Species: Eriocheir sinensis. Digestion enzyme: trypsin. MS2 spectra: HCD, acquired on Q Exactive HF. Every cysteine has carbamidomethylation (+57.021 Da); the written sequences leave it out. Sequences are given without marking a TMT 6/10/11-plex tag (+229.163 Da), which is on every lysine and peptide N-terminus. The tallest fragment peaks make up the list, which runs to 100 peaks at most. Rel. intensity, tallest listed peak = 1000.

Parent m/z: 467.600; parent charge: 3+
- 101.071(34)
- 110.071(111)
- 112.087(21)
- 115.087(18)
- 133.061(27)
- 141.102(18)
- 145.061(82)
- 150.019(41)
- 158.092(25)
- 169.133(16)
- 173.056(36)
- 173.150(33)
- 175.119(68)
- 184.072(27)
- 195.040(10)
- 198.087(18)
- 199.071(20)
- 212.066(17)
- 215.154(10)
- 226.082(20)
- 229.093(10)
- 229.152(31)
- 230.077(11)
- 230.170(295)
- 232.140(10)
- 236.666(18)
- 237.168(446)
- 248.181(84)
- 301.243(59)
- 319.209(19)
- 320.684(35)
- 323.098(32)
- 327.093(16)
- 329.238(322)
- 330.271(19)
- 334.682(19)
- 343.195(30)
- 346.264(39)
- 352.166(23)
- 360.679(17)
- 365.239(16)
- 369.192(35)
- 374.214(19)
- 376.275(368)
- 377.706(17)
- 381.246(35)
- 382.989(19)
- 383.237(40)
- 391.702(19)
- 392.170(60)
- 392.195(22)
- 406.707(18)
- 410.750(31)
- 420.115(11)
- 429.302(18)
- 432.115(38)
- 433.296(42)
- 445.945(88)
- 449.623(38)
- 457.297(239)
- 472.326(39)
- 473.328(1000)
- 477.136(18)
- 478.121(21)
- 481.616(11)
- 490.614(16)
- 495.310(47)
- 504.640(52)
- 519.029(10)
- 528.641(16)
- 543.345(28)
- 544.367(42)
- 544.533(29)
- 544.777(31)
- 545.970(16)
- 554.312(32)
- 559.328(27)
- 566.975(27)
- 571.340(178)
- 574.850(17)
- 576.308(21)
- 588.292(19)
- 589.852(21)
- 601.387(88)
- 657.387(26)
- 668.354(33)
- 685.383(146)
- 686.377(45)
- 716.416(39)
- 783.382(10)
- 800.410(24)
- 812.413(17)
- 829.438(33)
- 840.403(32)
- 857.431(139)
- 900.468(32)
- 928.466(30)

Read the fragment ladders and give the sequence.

Taking the precursor at m/z 467.600 with its charge of 3+, we get a neutral mass of 1399.778 Da.

From the C-terminus, the y series, with water plus one proton (19.018) as its origin:
y1 376.275: +357.257 = K(+229.16)
y2 473.328: +97.053 = P
y3 544.367: +71.039 = A
y4 601.387: +57.020 = G
y5 716.416: +115.029 = possibly D
Mass difference, last y ion to MH+: 684.37 = an unresolved gap

b series, read from the N-terminus, starting from a proton (1.007):
b1 329.238: +328.231 = V with the terminal +229.16
b2 457.297: +128.059 = Q
b3 571.340: +114.043 = N
b4 685.383: +114.043 = N
b5 800.410: +115.027 = possibly D
b6 857.431: +57.021 = G
b7 928.466: +71.035 = A
Gap from the last b ion to MH+ - H2O: 454.31 = a gap, perhaps K(+229.16) + P

Combined: VQNN[115.027]GAPK. These steps give only the mass of each gap.

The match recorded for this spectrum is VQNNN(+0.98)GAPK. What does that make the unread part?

The gap of 115.027 is N(+0.98), calculated 115.027.
Calculated mass 1399.783 Da; observed 1399.778 Da.

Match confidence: 99%
Annotation:
  473.328 y_2+
  237.168 y_2++
  376.275 y_1+
  329.238 b_1+
  230.170 tag ion
  457.297 b_2+
  571.340 b_3+
  685.383 b_4+
  857.431 b_6+
  601.387 y_4+
  145.061 N(+0.98)G-CO internal
  301.243 a_1+
  544.367 y_3+
  716.416 y_5+
  173.056 N(+0.98)G internal
  101.071 imm. Q
  668.354 b_4-NH3+
  829.438 a_6+
  554.312 b_3-NH3+
  840.403 b_6-NH3+
  900.468 a_7+
  928.466 b_7+
  543.345 a_3+
  657.387 a_4+
  800.410 b_5+
  429.302 a_2+
  230.077 NN(+0.98) internal
  229.093 NN internal
  783.382 b_5-NH3+